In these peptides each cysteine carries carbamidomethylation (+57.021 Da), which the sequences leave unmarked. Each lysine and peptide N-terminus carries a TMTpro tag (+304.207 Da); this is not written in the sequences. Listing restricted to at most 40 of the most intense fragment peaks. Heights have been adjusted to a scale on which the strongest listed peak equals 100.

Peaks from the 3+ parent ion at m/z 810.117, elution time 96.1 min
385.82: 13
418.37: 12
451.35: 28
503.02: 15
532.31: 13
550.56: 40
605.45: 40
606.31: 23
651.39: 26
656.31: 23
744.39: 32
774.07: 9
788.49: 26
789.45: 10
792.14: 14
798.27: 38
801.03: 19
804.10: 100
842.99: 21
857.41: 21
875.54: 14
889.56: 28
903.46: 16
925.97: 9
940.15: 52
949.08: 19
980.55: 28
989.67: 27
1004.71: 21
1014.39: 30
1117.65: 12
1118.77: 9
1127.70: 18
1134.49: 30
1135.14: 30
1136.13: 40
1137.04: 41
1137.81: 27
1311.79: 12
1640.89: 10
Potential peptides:
1. LNPDLFITGSYDHTVK [99%]
Mods: only the fixed ones; Molecular formula: C99[13C]14H176N22[15N]4O32; Theoretical neutral mass: 2427.3295 Da; Explained intensity: 61%; Bonds covered: 11 of 15; Protein: U3 small nucleolar RNA-associated protein 15 homolog (UTP15, Q8TED0); Position in protein: 175-190; Organism: Homo sapiens; Precursor neutral mass: 2427.329 Da; Residues the ladder does not order: P3-D4, T8-Y11
Explained peaks: {"804.10": "parent-H2O+++", "940.15": "b14++", "550.56": "y2", "744.39": "b4", "980.55": "b15-H2O++", "889.56": "b13++", "451.35": "y1", "989.67": "b15++", "651.39": "y3", "788.49": "y4", "656.31": "y9++", "1004.71": "b6", "842.99": "y12++", "857.41": "b5", "949.08": "y14++", "903.46": "y5", "503.02": "b6++", "532.31": "b2", "1117.65": "b7", "1311.79": "y9", "418.37": "b1", "1640.89": "b12", "789.45": "y4 M+1", "1118.77": "b7 M+1"}

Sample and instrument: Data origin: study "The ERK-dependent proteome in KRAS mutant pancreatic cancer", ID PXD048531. The specimen is from Homo sapiens. Sample details: material: cultured cells; health: pancreatic ductal adenocarcinoma (KRAS mutant); extract: total peptides (global proteome); multiplexed conditions: SCH772984 1 uM vs vehicle (DMSO), 1 h and 24 h; fraction: 15. Enzymatic digestion was performed using trypsin. Fragmentation was carried out by CID, with Orbitrap Fusion Lumos as the instrument. MS2 resolution: low (0.5 m/z tolerance).